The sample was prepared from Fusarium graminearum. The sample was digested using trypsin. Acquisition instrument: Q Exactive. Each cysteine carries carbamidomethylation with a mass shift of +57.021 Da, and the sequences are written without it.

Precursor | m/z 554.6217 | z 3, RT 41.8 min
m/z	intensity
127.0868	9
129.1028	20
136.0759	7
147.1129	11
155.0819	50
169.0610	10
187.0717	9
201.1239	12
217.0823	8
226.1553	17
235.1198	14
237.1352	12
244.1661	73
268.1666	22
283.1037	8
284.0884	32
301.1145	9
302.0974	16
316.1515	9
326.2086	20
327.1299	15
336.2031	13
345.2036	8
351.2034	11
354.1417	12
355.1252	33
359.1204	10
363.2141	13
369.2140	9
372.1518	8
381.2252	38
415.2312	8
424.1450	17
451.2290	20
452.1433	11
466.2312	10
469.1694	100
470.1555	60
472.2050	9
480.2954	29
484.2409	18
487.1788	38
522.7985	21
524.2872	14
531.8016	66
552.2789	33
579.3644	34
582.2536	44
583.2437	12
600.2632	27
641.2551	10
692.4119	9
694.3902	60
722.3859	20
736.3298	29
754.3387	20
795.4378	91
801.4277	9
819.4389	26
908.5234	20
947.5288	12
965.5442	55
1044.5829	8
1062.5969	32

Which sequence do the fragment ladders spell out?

The neutral mass of the precursor (m/z 554.6217, 3+) is 1660.843 Da.

With water plus a proton (19.018) as the starting point, the y ladder from the C-terminus reads:
y1 147.1129: +128.0951 = K
y2 244.1661: +97.0532 = P
y3 381.2252: +137.0591 = H
y4 480.2954: +99.0702 = V
y5 579.3644: +99.0690 = V
y6 694.3902: +115.0258 = D
y7 795.4378: +101.0476 = T
y8 908.5234: +113.0856 = L/I
y9 965.5442: +57.0208 = G
y10 1062.5969: +97.0527 = P
MH+ minus the last y ion: 599.25 = a gap (residues unknown)

b series | from N-terminus | start H+ (1.007):
b 301.1145: +300.1072 = a mass that would fit H + Y, or N + W
b 372.1518: +71.0373 = A
b 487.1788: +115.0270 = D
b 600.2632: +113.0844 = L/I
b 754.3387: +154.0755 = a mass that would fit G + P

These singly charged ions give only part of the sequence: [300.1072 Da]ADLPGLTDVVHPK. Mass does not tell L from I, so L stands for either.

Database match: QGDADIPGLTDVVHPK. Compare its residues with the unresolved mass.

300.1072: QGD, 300.107 by calculation
Peptide mass: 1660.842 Da (calculated).

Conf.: secure, 99%
What each peak is: y1 147.11, y2 244.17, y3 381.23, y4 480.30, y5 579.36, y6 694.39, y7 795.44, y8 908.52, y9 965.54, y10 1062.60, y10^2 531.80, b3 301.11, b4 372.15, b5 487.18, b6 600.26, b8 754.34, y1-18 129.10, y2-18 226.16, y3-18 363.21, y9-18 947.53, y10-18 1044.58, y10-18^2 522.80, b2-17 169.06, b3-18 283.10, b3-17 284.09, b4-18 354.14, b4-17 355.13, b5-18 469.17, b5-17 470.16, b6-18 582.25, b8-18 736.33, PG-28 internal 127.09, PG internal 155.08, DA internal 187.07, TD internal 217.08, HP internal 235.12, VH internal 237.14, IPG internal 268.17, DAD internal 302.10, TDV internal 316.15, VVH internal 336.20, GDAD internal 359.12, PGLT internal 369.21, DVVH internal 451.23, PGLTD internal 484.24